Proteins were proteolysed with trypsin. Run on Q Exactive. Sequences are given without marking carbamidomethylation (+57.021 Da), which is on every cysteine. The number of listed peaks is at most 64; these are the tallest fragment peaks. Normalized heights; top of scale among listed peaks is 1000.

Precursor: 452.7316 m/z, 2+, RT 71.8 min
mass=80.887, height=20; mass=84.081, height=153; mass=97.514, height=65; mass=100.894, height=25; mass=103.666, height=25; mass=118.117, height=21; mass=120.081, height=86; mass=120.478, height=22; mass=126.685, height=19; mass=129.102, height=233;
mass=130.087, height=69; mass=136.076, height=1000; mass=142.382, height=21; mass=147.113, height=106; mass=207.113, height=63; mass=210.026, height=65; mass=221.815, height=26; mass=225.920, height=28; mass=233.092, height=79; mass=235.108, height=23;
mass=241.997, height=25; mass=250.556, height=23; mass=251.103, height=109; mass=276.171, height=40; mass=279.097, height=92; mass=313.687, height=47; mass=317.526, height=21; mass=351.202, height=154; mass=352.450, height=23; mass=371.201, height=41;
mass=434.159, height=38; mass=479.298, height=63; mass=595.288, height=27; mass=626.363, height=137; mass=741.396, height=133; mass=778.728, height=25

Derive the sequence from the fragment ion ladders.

Precursor (2+) at m/z 452.7316: neutral mass 903.449 Da.

Reading from the C-terminal end, the y series starts at water plus a proton (19.018):
y1 147.113: +128.095 = K
y3 351.202: +204.089 = a gap that may be F + G (this step gives no order)
y4 479.298: +128.096 = K
y5 626.363: +147.065 = F
y6 741.396: +115.033 = D
End of the y ladder to MH+: 163.06 = Y

Reading, N- to C-terminus: YDFK[204.089]K (unresolved stretches are given as masses).

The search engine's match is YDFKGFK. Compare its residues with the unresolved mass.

- GF: calculated 204.090, observed 204.089
The whole peptide comes to 903.449 Da, against 903.449 measured.

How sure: near certain
Peaks accounted for:
  84.081 imm(K-NH3)
  120.081 imm(F)
  129.102 y1-H2O
  130.087 y1-NH3
  136.076 imm(Y)
  147.113 y1
  251.103 a2
  276.171 y2-H2O
  279.097 b2
  313.687 y5²⁺
  351.202 y3
  371.201 y6²⁺
  479.298 y4
  626.363 y5
  741.396 y6